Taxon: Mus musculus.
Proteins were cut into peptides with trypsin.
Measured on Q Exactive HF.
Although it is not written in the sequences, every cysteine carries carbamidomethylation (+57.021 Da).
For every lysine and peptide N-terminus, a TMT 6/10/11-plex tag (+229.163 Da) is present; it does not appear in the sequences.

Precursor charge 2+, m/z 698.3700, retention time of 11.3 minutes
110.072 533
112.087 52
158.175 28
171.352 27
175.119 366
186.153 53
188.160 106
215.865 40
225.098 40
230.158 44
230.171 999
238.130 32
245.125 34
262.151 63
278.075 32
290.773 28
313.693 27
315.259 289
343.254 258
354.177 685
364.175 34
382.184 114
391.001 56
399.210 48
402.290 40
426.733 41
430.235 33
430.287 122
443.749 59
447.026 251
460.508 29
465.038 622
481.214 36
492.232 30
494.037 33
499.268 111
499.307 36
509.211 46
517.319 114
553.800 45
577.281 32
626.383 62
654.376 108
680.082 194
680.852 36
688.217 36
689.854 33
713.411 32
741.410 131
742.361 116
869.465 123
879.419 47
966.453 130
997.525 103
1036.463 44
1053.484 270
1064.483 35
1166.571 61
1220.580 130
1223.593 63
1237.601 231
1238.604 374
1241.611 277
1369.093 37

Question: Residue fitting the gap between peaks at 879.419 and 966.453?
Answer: Gap of 87.034 observed, consistent with residue mass 87.032 for serine (S).

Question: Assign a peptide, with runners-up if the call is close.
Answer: ISSHSQQHSR (prob. 99%)

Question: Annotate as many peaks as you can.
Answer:
y(1)+	175.119
y(2)+	262.151
y(3)+	399.210
y(6)+	742.361
y(7)+	879.419
y(8)+	966.453
y(9)+	1053.484
b(1)+	343.254
b(2)+	430.287
b(3)+	517.319
b(4)+	654.376
b(5)+	741.410
b(6)+	869.465
b(7)+	997.525
b(7)++	499.268
y(2)-NH3+	245.125
y(3)-NH3+	382.184
y(9)-NH3+	1036.463
b(3)-H2O+	499.307
a(1)+	315.259
a(2)+	402.290
a(4)+	626.383
a(5)+	713.411
parent-NH3++	689.854
int HSQQ	481.214
immonium H	110.072
immonium R-NH3	112.087
tag ion	230.171